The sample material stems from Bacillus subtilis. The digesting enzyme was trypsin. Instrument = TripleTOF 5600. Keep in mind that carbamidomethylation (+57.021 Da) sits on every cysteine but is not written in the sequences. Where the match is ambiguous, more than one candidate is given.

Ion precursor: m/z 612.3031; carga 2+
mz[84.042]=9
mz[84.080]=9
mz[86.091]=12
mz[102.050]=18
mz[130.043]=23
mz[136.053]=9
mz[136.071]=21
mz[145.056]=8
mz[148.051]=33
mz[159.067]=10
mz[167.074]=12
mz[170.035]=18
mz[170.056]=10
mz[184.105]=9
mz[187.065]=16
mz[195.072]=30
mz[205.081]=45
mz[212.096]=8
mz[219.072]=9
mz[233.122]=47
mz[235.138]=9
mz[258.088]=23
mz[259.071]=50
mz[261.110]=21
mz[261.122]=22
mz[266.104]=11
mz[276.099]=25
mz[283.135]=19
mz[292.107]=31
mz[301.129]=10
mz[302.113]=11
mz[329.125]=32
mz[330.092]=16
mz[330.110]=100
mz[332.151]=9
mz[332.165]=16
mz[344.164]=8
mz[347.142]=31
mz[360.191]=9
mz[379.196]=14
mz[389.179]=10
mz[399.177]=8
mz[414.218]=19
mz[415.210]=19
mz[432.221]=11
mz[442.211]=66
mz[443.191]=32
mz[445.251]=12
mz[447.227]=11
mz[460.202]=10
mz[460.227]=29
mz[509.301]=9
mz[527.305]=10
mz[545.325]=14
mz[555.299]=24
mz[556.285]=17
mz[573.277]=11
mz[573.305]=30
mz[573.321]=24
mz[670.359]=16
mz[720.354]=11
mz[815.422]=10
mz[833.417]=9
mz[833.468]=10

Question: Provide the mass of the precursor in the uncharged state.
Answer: 1222.592 Da, obtained as 2 × (m/z − 1.00728).

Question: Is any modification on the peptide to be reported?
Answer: Yes, modified as follows: oxidation on M2.

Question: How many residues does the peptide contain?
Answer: Number of residues: 11.

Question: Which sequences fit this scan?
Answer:
#1 QM[Oxidation]ALLPYVSGE: 99%

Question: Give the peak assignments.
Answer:
- 205.08: y2
- 258.09: b2-H2O
- 259.07: b2-NH3
- 261.12: int PY
- 276.10: b2
- 329.13: b3-H2O
- 330.11: b3-NH3
- 332.17: int M[Oxidation]AL
- 347.14: b3
- 360.19: int PYV
- 442.21: b4-H2O
- 443.19: b4-NH3
- 460.23: b4
- 555.30: b5-H2O
- 556.29: b5-NH3
- 573.31: b5
- 670.36: b6
- 815.42: b7-H2O
- 833.42: b7

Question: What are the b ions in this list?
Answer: b2, b3, b4, b5, b6 and b7.

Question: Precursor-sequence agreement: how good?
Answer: Compared with the calculated m/z (612.3025), the error amounts to +1.0 ppm.

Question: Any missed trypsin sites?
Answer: It has none.

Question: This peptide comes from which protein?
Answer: Small ribosomal subunit protein bS18 (rpsR, P21475), residues 69 to 79.